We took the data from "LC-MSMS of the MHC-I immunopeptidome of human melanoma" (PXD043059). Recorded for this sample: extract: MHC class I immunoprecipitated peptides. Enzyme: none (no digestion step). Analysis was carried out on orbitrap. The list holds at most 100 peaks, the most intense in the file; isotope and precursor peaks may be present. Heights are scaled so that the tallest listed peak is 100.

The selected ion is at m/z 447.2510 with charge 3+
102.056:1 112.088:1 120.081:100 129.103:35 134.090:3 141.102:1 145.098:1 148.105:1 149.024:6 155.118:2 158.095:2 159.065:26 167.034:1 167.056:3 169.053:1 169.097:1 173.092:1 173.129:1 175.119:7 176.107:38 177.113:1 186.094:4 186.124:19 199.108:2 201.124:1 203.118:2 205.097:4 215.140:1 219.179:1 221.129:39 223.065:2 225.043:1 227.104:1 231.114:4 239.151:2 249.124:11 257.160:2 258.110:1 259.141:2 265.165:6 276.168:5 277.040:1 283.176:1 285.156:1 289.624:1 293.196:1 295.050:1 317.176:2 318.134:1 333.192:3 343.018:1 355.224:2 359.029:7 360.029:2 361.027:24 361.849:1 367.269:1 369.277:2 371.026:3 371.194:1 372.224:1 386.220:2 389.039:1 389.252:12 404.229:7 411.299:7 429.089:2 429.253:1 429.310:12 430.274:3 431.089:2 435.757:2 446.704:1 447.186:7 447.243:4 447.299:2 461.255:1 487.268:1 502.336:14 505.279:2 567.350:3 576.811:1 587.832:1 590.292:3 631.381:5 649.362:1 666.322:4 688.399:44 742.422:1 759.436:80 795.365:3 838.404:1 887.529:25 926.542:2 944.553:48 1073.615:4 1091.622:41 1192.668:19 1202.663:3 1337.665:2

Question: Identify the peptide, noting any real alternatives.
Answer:
* FTFGKAGEILTR (almost certain)

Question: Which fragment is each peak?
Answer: imm. E at 102.06 | imm. R-NH3 at 112.09 | imm. F at 120.08 | y(1)-NH3 at 158.10 | y(1) at 175.12 | y(3)-H2O++ at 186.12 | internal FG at 205.10 | internal LT at 215.14 | a(2) at 221.13 | b(2)-H2O at 231.11 | b(2) at 249.12 | internal GKA at 257.16 | internal AGE at 258.11 | y(2)-NH3 at 259.14 | y(2) at 276.17 | internal FGK at 333.19 | internal AGEI at 371.19 | y(3)-NH3 at 372.22 | y(3) at 389.25 | internal FGKA at 404.23 | y(8)-NH3++ at 435.76 | y(4) at 502.34 | y(11)-H2O++ at 587.83 | y(5) at 631.38 | y(6) at 688.40 | y(7) at 759.44 | b(8) at 838.40 | y(8) at 887.53 | y(9)-H2O at 926.54 | y(9) at 944.55 | y(10)-H2O at 1073.62 | y(10) at 1091.62 | y(11) at 1192.67

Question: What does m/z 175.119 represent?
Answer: The ion y(1) accounts for m/z 175.119: the last residue (R), charge 1+.

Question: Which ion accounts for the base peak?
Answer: The identity of the m/z 120.081 peak is imm. F: the immonium ion of phenylalanine.